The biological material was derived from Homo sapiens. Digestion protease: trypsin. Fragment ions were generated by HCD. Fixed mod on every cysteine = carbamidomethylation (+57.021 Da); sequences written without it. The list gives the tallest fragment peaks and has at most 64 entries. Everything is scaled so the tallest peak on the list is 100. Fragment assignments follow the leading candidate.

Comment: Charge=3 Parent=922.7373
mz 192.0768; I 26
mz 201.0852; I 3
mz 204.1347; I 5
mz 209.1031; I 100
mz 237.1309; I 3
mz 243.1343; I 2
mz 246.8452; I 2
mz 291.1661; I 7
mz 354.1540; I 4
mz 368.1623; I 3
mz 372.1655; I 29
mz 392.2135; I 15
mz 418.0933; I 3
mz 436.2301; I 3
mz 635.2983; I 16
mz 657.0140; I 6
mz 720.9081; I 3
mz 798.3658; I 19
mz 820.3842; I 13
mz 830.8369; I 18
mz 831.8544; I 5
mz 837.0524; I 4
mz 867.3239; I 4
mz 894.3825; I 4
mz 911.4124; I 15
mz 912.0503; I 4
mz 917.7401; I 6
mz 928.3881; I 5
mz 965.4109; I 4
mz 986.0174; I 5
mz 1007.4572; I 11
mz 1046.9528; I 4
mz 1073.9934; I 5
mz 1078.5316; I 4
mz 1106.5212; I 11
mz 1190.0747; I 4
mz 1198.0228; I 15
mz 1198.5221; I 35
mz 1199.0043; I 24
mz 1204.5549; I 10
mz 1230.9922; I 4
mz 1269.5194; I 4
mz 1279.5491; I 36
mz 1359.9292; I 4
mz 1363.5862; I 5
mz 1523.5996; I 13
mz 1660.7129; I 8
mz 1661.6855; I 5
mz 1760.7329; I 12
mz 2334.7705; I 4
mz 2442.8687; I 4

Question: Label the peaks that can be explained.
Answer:
204.1347,y2 +GK
291.1661,y3 +S
392.2135,y4 +T
635.2983,y7 +GGE
798.3658,y8 +Y
1363.5862,y12
1523.5996,y13 +C
830.8369,y14 2+ +H
965.4109,y17 2+ +GLV
1046.9528,y18 2+ +Y
1198.0228,y22 2+
1279.5491,y23 2+ +Y
209.1031,b2 +AH
372.1655,b3 +Y
894.3825,b9
1007.4572,b10 +L
1106.5212,b11 +V
928.3881,b16 2+
354.1540,b3-H2O
1078.5316,a11
243.1343,int EI
1198.5221,y22 2+ M+1

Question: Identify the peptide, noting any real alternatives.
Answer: AHYGSSAYGLVHCCYEIYGGETSGK - 99%